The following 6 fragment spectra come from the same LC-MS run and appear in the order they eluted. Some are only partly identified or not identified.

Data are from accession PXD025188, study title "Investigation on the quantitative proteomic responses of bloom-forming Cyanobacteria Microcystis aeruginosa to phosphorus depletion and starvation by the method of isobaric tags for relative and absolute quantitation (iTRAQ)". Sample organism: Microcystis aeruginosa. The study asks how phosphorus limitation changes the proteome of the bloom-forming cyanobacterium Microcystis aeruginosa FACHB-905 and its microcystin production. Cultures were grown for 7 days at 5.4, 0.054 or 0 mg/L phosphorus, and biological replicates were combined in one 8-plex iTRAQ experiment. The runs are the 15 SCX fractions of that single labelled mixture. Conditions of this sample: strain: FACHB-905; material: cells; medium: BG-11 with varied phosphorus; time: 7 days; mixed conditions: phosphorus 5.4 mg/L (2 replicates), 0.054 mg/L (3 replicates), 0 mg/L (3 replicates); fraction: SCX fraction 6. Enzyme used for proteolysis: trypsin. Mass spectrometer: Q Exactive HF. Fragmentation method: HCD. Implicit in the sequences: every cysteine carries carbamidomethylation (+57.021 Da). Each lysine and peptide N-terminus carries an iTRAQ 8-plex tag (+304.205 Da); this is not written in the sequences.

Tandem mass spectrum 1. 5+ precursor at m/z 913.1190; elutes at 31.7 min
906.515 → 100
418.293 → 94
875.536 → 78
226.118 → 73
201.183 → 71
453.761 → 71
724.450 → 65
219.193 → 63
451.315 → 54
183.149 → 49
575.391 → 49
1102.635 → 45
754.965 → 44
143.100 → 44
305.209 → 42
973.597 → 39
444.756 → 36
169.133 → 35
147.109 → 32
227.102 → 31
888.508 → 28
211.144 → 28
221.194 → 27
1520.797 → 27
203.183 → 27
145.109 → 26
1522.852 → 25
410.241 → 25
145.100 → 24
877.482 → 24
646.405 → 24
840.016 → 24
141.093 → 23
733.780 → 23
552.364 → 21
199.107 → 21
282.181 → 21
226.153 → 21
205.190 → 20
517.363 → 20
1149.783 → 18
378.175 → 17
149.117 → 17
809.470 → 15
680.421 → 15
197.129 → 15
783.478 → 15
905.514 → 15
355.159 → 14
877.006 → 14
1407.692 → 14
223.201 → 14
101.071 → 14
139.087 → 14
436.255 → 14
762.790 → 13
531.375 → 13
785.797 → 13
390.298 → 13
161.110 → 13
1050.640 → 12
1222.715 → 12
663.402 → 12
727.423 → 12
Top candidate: IVSIKPFN[Deamidated]GIAPVATVSSASTPQPIAQSSPVPEQTK as its M+1 isotope
Confidence: 0.85
Could also be: something else (0.15)
Fragment ions:
| m/z | ion |
|---|---|
| 906.515 | y5 |
| 418.293 | b1 |
| 875.536 | b11^2+ |
| 226.118 | int. PQ |
| 453.761 | y5^2+ |
| 451.315 | y1 |
| 183.149 | int. PI-28 |
| 575.391 | b5^2+ |
| 1102.635 | y7 |
| 754.965 | b8^2+ |
| 305.209 | intact tag |
| 973.597 | b13^2+ |
| 444.756 | y5-18^2+ |
| 169.133 | int. PV-28 |
| 227.102 | int. PE |
| 888.508 | y5-18 |
| 211.144 | int. PI |
| 410.241 | int. QPIA |
| 840.016 | b10^2+ |
| 552.364 | y2 |
| 199.107 | int. TP |
| 282.181 | int. IAP |
| 517.363 | b2 |
| 1149.783 | b5 |
| 809.470 | y4 |
| 680.421 | y3 |
| 197.129 | int. PV |
| 783.478 | b9^2+ |
| 355.159 | int. PEQ |
| 101.071 | imm Q |
| 436.255 | int. PQPI |
| 390.298 | a1 |
| 1050.640 | b15-18^2+ |
| 1222.715 | b19-18^2+ |

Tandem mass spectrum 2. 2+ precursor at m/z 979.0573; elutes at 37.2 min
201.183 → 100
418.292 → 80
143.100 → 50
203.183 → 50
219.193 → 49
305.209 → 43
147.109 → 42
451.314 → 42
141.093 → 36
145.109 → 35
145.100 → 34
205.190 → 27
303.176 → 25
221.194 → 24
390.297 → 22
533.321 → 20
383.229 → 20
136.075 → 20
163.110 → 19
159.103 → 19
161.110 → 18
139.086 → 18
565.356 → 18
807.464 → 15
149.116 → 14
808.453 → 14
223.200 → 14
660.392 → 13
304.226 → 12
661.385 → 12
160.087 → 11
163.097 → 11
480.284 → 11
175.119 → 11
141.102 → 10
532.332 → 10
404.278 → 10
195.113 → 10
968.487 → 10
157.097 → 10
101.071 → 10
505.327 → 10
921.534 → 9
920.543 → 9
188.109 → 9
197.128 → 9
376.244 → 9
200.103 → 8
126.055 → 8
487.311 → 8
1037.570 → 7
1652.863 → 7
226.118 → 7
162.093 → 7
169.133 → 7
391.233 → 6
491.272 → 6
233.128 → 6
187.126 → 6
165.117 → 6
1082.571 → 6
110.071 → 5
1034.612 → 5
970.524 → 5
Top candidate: INQFILETQ[Deamidated]NK
Confidence: 0.70
Could also be: IN[Deamidated]QFILETQNK (0.10); something else (0.20)
Too few site-determining ions to place the modification firmly.
Fragment ions for the leading candidate:
| m/z | ion |
|---|---|
| 418.292 | b1 |
| 305.209 | intact tag |
| 451.314 | y1 |
| 390.297 | a1 |
| 565.356 | y2 |
| 807.464 | b4 |
| 660.392 | b3 |
| 532.332 | b2 |
| 101.071 | imm Q |
| 920.543 | b5 |
| 1037.570 | y6 |

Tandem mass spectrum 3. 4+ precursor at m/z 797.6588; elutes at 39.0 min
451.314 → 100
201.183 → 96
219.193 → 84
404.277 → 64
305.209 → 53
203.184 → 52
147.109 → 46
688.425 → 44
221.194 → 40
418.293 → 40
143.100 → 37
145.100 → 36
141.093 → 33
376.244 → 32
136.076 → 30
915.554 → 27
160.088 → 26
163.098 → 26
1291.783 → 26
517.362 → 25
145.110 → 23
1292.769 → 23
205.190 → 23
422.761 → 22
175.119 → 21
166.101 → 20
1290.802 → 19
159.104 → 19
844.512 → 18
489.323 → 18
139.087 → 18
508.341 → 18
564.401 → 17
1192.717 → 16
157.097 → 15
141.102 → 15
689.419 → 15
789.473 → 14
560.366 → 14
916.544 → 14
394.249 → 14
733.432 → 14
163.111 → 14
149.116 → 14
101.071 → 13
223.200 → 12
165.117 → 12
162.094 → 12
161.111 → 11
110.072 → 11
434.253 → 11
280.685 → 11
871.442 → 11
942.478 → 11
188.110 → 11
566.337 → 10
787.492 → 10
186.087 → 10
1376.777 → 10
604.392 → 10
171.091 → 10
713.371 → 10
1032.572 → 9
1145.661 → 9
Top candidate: AIAQVGAISAGNDDEVGQMIASAM[Oxidation]DK as its M+1 isotope
Confidence: 0.75
Could also be: AIAQVGAISAGN[Deamidated]DDEVGQMIASAM[Oxidation]DK (0.10); something else (0.15)
Either deamidation, or the instrument picked a heavier isotope.
Fragment ions for the leading candidate:
| m/z | ion |
|---|---|
| 451.314 | y1 |
| 305.209 | intact tag |
| 688.425 | b4 |
| 376.244 | b1 |
| 915.554 | b7 |
| 844.512 | b6 |
| 560.366 | b3 |
| 101.071 | imm Q |
| 871.442 | y5 |
| 942.478 | y6 |
| 566.337 | y2 |
| 787.492 | b5 |
| 713.371 | y3 |

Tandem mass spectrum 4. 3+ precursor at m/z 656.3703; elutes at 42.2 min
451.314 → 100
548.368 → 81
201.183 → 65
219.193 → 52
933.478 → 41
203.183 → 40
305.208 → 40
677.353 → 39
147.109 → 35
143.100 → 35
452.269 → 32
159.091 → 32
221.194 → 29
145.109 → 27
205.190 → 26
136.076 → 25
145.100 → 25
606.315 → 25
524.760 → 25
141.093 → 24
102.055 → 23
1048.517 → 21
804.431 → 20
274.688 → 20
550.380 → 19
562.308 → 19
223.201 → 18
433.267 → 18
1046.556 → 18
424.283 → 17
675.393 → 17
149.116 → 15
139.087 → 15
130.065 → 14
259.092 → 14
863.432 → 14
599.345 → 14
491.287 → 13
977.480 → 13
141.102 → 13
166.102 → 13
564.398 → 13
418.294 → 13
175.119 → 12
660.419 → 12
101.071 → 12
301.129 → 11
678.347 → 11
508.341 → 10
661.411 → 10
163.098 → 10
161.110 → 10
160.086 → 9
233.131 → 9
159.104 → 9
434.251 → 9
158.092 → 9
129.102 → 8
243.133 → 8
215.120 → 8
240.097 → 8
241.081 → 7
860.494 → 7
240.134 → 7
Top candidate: QELEELIQ[Deamidated]QVK as its M+1 isotope
Confidence: 0.55
Could also be: QELEELIQ[Deamidated]Q[Deamidated]VK (0.20); QELEELIQQ[Deamidated]VK as its M+1 isotope (0.10)
Either deamidation, or the instrument picked a heavier isotope.
Fragment ions for the leading candidate:
| m/z | ion |
|---|---|
| 451.314 | y1 |
| 933.478 | b5 |
| 305.208 | intact tag |
| 452.269 | y5-17^2+ |
| 102.055 | imm E |
| 804.431 | b4 |
| 550.380 | y2 |
| 562.308 | b2 |
| 433.267 | b1 |
| 1046.556 | b6 |
| 675.393 | b3 |
| 101.071 | imm Q |
| 661.411 | y3-17 |

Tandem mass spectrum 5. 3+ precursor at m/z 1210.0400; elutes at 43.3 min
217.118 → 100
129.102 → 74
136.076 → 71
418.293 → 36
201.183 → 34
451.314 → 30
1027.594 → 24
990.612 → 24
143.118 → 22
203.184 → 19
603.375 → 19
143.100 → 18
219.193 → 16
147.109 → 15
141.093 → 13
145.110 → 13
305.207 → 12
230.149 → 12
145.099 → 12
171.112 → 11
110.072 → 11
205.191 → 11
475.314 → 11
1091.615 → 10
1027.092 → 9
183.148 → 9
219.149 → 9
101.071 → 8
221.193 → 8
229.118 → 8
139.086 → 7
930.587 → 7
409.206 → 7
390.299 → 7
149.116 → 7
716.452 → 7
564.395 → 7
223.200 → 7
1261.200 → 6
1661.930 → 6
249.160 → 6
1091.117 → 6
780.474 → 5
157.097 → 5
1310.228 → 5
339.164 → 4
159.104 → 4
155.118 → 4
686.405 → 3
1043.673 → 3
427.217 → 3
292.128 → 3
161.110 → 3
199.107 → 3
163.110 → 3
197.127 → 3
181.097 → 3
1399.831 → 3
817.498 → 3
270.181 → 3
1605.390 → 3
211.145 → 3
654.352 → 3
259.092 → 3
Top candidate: LGQLTLIQIDRPLTADQPSATVPLSELK as its M+2 isotope
Confidence: 0.95
Fragment ions:
| m/z | ion |
|---|---|
| 418.293 | b1 |
| 451.314 | y1 |
| 1027.594 | b16^2+ M+1 |
| 990.612 | y6 |
| 603.375 | b3 |
| 305.207 | intact tag |
| 475.314 | b2 |
| 1091.615 | b17^2+ M+1 |
| 1027.092 | b16^2+ |
| 101.071 | imm Q |
| 930.587 | b6 |
| 390.299 | a1 |
| 716.452 | b4 |
| 564.395 | y2 |
| 1091.117 | b17^2+ |
| 780.474 | y4 |
| 1310.228 | b22-17^2+ |
| 1043.673 | b7 |
| 427.217 | int. PLSE |
| 1399.831 | b10 |
| 817.498 | b5 |

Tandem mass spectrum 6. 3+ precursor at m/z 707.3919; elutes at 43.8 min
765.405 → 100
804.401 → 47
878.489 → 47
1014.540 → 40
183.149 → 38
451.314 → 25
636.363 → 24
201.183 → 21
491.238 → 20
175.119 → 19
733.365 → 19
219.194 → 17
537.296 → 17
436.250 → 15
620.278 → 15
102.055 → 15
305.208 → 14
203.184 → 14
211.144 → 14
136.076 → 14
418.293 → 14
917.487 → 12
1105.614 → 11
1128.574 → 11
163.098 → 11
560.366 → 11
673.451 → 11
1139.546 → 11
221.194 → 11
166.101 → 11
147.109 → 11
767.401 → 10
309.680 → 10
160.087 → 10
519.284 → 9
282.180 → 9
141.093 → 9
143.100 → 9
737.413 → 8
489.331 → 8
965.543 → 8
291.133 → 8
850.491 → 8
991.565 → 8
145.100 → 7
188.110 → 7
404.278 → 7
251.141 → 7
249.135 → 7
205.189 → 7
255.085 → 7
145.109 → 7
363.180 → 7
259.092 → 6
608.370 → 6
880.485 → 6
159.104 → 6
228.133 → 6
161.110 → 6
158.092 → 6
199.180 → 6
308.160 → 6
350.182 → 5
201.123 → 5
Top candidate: MTVELINPIAIEQGMR as its M+1 isotope
Confidence: 0.99
Fragment ions:
| m/z | ion |
|---|---|
| 765.405 | b4 |
| 804.401 | y7 |
| 878.489 | b5 |
| 1014.540 | y9 |
| 183.149 | int. PI-28 |
| 636.363 | b3 |
| 491.238 | y4 |
| 175.119 | y1 |
| 733.365 | y6 |
| 537.296 | b2 |
| 436.250 | b1 |
| 620.278 | y5 |
| 102.055 | imm E |
| 305.208 | intact tag |
| 211.144 | int. PI |
| 917.487 | y8 |
| 1105.614 | b7 |
| 1128.574 | y10 |
| 519.284 | b2-18 |
| 282.180 | int. PIA |
| 737.413 | a4 |
| 850.491 | a5 |
| 991.565 | b6 |
| 363.180 | y3 |
| 608.370 | a3 |
| 228.133 | int. IN |
| 158.092 | y1-17 |
| 201.123 | int. TV |